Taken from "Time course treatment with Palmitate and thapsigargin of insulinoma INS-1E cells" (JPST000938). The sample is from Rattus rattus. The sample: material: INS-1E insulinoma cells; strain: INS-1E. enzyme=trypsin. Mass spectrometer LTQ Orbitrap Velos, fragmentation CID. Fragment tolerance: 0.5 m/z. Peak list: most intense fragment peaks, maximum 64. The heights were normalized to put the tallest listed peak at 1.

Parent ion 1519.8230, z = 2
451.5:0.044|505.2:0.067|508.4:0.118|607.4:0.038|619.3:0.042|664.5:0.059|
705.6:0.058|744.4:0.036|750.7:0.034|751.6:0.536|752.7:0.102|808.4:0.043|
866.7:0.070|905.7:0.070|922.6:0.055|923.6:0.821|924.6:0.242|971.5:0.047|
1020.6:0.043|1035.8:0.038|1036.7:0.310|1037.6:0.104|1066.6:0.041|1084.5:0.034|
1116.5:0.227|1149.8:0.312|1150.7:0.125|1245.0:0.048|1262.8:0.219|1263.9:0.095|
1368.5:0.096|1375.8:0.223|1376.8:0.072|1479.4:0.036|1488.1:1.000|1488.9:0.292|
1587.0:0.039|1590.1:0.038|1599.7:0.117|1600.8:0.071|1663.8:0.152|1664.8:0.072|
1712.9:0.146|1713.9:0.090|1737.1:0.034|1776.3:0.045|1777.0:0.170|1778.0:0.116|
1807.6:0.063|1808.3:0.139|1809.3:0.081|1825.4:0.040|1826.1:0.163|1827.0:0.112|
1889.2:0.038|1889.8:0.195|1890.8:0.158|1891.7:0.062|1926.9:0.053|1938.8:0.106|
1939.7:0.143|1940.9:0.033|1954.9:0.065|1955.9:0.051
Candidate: (ac)-M(ox)NPEYDYLFK(itraq8)LLLIGDSGVGK(itraq8) - 0.99
PTMs: acetylation on the N-terminus, oxidation on M1, an iTRAQ 8-plex tag on K10 and an iTRAQ 8-plex tag on K21; Monoisotopic mass: 3037.6296 Da; Precursor error: +0.6 ppm; Intensity explained: 62%; Bonds covered: 16 of 20; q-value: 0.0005; Measured neutral mass: 3037.631 Da
Interpreted peaks:
y1: 451.5
y2: 508.4
y3: 607.4
y4: 664.5
y5: 751.6
y5 M+1: 752.7
b6: 808.4
y6: 866.7
y7-H2O: 905.7
y7: 923.6
y7 M+1: 924.6
b7: 971.5
y8: 1036.7
y8 M+1: 1037.6
b8-H2O: 1066.6
b8: 1084.5
y15^2: 1116.5
y9: 1149.8
y9 M+1: 1150.7
y10-H2O: 1245.0
y10: 1262.8
y10 M+1: 1263.9
y19^2: 1368.5
y11: 1375.8
y11 M+1: 1376.8
b10: 1663.8
b10 M+1: 1664.8
b11: 1777.0
b11 M+1: 1778.0
y12: 1808.3
y12 M+1: 1809.3
b12: 1889.8
b12 M+1: 1890.8